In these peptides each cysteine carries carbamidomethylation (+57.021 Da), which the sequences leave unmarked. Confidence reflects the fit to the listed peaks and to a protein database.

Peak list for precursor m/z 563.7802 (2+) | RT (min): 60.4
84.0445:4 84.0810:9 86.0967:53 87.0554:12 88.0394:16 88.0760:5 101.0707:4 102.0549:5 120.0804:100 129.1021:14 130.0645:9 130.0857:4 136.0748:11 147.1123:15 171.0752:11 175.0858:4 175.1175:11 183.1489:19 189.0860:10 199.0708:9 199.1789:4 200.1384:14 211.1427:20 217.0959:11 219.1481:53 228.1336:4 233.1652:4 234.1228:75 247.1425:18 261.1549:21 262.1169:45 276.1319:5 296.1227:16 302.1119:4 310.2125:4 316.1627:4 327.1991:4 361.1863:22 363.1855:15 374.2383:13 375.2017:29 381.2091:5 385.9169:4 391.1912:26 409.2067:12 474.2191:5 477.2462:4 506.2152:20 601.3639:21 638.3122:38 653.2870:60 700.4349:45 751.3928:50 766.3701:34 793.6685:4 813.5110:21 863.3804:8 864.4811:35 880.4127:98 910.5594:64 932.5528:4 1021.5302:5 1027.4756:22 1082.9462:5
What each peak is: 120.0804: immonium F | 880.4127: y7 | 653.2870: y5 | 219.1481: a2 | 86.0967: immonium L/I | 766.3701: y6 | 391.1912: y3 | 361.1863: b3 | 1027.4756: y8 | 506.2152: y4 | 247.1425: b2 | 88.0394: immonium D | 200.1384: int. NL-CO | 87.0554: immonium N | 175.1175: y1 | 863.3804: y7-NH3 | 102.0549: immonium E | 84.0445: immonium E-H2O | 228.1336: int. NL
Best candidate: VFNLFDSER (0.99)
PTMs: none | Elemental formula: C51H75N13O16 | Calculated mass: 1125.5455 Da | Precursor error: +0.3 ppm | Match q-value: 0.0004
Probable co-eluting peptide: NFLIFQSEK/2 at m/z 563.30, with 147.1123: y1 | 262.1169: b2 | 363.1855: y3 | 375.2017: b3 | 638.3122: y5 | 751.3928: y6 | 864.4811: y7

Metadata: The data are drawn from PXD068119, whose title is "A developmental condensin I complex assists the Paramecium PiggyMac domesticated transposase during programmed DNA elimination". Sampled organism(s): Paramecium tetraurelia. Protease used: trypsin. Note that the instrument was timsTOF Pro 2.